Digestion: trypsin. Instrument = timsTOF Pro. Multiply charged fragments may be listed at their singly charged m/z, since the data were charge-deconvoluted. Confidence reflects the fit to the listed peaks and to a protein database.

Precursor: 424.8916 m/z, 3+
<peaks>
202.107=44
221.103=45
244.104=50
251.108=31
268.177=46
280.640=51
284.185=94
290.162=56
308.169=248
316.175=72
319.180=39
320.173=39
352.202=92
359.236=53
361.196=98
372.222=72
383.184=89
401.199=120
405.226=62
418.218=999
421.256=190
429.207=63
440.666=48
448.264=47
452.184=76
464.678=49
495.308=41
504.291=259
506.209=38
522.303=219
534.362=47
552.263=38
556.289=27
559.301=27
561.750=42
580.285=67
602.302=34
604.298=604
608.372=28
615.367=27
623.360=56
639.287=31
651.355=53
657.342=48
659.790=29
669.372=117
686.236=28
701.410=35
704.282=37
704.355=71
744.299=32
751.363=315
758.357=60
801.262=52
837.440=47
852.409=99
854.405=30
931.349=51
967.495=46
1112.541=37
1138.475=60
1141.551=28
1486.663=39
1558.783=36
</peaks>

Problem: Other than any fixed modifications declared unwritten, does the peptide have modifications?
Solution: No modifications to list.

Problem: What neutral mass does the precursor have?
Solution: First m/z − 1.00728, then × 3: 1271.653 Da.

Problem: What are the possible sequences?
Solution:
* VAHLTFWGWR	secure

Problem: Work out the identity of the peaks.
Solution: 361.20 [y2]; 418.22 [y3]; 604.30 [y4]; 751.36 [y5]; 852.41 [y6]; 308.17 [b3]; 421.26 [b4]; 522.30 [b5]; 669.37 [b6]; 290.16 [b3-H2O]; 504.29 [b5-H2O]; 651.36 [b6-H2O]; 837.44 [b7-H2O]